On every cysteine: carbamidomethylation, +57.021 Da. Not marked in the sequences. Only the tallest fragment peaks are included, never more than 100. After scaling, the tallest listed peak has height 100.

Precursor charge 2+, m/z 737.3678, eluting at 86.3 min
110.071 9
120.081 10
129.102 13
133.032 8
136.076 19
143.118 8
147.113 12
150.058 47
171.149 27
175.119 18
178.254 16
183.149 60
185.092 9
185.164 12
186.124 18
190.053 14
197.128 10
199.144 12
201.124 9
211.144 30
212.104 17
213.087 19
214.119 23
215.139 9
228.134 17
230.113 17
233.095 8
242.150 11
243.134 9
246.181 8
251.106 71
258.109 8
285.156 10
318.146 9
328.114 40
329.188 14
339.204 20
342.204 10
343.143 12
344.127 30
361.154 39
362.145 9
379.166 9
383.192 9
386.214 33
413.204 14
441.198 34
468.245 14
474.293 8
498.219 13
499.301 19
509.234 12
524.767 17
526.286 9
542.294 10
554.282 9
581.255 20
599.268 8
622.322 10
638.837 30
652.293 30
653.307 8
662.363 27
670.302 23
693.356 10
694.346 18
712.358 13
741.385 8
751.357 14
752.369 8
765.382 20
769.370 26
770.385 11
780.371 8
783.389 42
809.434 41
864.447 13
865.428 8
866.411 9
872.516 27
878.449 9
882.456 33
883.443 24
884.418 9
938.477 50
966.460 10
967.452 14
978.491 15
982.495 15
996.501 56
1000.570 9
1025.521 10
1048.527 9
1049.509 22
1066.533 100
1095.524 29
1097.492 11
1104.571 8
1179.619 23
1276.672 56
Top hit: IPDDLGTAVNVQTM (very high, 99%)
Chemical formula: C62H104N16O23S; Intensity explained: 34%; Specificity: one end was not made by the enzyme
Marked peaks: y1+ +M = 150.06, y2+ +T = 251.11, y3+ +Q = 379.17, b2+ +IP = 211.14, b4+ +DD = 441.20, b5+ +L = 554.28, b7+ +GT = 712.36, b8+ +A = 783.39, b9+ +V = 882.46, b10+ +N = 996.50, y2-H2O+ = 233.10, y3-H2O+ = 361.15, b7-H2O+ = 694.35, b8-H2O+ = 765.38, b9-H2O+ = 864.45, b10-H2O+ = 978.49, a2+ = 183.15, a4+ = 413.20, a5+ = 526.29, GTA-H2O internal = 212.10, GTA internal = 230.11, AVN internal = 285.16, PDD internal = 328.11, PDDLG internal = 498.22, PDDLGT internal = 599.27

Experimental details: The sample was sourced from Moorella thermoacetica ATCC 39073. Conditions of this sample: strain: ATCC 39073. Protease for the digest: trypsin. Spectra were recorded on Orbitrap Fusion Lumos using HCD fragmentation.